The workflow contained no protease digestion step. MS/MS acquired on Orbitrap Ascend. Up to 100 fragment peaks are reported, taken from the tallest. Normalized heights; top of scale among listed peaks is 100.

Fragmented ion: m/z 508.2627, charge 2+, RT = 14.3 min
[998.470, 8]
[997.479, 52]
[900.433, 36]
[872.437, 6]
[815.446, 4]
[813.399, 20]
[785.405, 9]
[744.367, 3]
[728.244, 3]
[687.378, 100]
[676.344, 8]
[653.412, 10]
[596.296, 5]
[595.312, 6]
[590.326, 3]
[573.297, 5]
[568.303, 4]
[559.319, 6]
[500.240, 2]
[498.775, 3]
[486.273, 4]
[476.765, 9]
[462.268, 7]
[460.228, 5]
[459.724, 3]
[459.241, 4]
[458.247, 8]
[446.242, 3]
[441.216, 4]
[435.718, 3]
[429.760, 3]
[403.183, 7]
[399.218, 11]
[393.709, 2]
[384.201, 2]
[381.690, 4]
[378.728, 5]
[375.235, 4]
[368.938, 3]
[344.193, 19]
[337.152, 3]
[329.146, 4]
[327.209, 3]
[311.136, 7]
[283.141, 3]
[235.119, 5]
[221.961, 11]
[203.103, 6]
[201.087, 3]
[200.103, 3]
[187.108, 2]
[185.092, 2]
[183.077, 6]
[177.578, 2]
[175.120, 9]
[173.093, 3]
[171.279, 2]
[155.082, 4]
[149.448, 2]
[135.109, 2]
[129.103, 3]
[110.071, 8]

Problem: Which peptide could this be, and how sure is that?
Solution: EAQPQSTVR
Estimated probability: 99%
Alternative assignments: none found

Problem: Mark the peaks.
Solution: 173.093: a_2, 175.120: y_1, 183.077: b_2-H2O, 201.087: b_2, 311.136: b_3-H2O, 329.146: b_3, 344.193: y_6++, 375.235: y_3, 399.218: y_7-H2O++, 462.268: y_4, 573.297: y_5-NH3, 590.326: y_5, 687.378: y_6, 815.446: y_7